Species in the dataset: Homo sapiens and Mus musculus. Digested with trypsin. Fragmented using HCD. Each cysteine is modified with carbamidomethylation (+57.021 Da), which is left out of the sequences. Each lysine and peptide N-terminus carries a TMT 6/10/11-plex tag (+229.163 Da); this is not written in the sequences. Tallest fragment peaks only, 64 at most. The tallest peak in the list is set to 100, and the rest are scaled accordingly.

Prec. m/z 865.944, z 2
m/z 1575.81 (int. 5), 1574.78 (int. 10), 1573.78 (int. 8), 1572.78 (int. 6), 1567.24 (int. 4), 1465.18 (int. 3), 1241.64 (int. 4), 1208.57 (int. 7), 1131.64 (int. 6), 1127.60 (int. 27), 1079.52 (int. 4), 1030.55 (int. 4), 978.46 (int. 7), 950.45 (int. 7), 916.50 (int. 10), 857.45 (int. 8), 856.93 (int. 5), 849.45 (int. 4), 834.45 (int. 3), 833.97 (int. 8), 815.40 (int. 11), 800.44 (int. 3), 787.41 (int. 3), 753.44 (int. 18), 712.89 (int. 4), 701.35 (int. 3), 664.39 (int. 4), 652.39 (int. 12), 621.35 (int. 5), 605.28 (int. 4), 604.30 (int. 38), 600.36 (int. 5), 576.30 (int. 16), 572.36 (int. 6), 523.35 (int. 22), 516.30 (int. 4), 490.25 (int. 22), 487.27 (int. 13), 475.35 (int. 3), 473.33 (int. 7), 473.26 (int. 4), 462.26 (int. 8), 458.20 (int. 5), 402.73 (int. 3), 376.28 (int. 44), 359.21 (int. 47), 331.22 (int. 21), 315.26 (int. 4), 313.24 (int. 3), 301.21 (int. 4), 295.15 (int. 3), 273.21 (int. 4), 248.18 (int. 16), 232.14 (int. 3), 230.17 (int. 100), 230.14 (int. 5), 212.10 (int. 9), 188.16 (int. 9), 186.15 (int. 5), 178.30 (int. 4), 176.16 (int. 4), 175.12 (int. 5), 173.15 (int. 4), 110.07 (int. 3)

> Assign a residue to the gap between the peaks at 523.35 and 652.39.
That is a gap of 129.04, so it matches glutamate (E) (residue mass 129.04).

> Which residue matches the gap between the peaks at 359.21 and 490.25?
They sit 131.04 apart, and that matches methionine (M) (residue mass 131.04).

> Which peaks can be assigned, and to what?
y1 at 376.28, y2 at 523.35, y3 at 652.39, y4 at 753.44, y5 at 916.50, y6 at 1030.55, y7 at 1127.60, y8 at 1241.64, b1 at 359.21, b2 at 490.25, b3 at 604.30, b4 at 701.35, b5 at 815.40, b6 at 978.46, b7 at 1079.52, a1 at 331.22, a2 at 462.26, a3 at 576.30, precursor-H2O++ at 856.93, NP internal at 212.10, whole tag at 230.17

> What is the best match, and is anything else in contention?
EMNPNYTEFK, 99%

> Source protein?
Glycogen synthase kinase-3 beta (GSK3B, P49841, Homo sapiens), residues 283 to 292 (not unique: other genes encoding it, 3).

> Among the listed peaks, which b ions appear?
b1, b2, b3, b4, b5, b6 and b7.

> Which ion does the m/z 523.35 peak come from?
Assignment for m/z 523.35: y2, i.e. the last 2 residues (FK), charge 1+.